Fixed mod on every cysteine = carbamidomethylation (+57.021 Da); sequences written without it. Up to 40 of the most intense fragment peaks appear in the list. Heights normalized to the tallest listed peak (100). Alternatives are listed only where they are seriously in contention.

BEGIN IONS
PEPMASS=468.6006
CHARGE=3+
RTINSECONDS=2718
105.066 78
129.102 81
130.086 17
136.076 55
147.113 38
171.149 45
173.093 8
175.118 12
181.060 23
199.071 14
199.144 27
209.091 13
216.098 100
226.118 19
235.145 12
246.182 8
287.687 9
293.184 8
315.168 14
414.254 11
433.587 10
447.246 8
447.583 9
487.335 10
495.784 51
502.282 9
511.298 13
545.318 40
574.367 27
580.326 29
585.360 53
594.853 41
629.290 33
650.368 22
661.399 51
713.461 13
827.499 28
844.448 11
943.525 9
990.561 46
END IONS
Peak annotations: 147.11 is y1; 246.18 is y2; 585.36 is y5; 293.18 is y5++; 713.46 is y6; 827.50 is y7; 414.25 is y7++; 990.56 is y8; 495.78 is y8++; 545.32 is y9++; 594.85 is y10++; 216.10 is b2; 315.17 is b3; 129.10 is y1-H2O; 130.09 is y1-NH3; 650.37 is y11-NH3++; 199.07 is b2-NH3; 171.15 is internal VV-CO; 199.14 is internal VV; 136.08 is imm. Y
Sequences that fit:
  SQVVYNKPELVK [99%]
Theoretical neutral mass: 1402.7820 Da; Intensity explained: 64%; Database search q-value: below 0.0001; Observed mass: 1402.780 Da

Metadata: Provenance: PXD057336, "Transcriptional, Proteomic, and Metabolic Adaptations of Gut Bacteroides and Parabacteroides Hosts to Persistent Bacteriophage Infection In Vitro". Proteolytic enzyme: trypsin. Spectra were recorded on Orbitrap Exploris 480 using HCD fragmentation.